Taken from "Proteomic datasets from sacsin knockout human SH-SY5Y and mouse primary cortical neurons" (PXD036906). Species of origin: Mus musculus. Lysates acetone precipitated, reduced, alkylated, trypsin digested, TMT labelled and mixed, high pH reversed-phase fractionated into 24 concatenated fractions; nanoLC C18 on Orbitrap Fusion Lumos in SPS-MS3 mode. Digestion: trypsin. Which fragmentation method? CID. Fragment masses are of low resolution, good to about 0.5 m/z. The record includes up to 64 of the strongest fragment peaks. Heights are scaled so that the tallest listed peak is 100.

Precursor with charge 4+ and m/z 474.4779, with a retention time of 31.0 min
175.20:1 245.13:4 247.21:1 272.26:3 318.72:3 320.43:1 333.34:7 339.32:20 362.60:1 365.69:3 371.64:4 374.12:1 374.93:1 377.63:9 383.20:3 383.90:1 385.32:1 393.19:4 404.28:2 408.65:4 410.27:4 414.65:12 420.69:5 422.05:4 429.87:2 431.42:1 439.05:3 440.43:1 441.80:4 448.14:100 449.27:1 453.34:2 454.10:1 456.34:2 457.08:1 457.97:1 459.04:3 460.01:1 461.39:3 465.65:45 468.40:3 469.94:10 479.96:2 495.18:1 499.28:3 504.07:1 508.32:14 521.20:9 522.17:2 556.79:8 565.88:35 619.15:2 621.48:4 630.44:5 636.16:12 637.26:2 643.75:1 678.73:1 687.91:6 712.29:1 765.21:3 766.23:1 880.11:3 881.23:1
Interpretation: [+229.1629]-YQDEDGPHDHSLPR
P(correct): 0.99
Calculated mass: 1893.8808 Da | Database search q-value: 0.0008 | Protein's organism: Mus musculus | Measured neutral mass: 1893.882 Da
Annotated peaks: 272.26 [y2]; 479.96 [y8^2]; 508.32 [y9^2]; 339.32 [y9^3]; 565.88 [y10^2]; 377.63 [y10^3]; 630.44 [y11^2]; 687.91 [y12^2]; 393.19 [b1]; 521.20 [b2]; 636.16 [b3]; 765.21 [b4]; 414.65 [y11-18^3]; 469.94 [parent-18^4]; 522.17 [b2 isotope]; 637.26 [b3 isotope]; 766.23 [b4 isotope]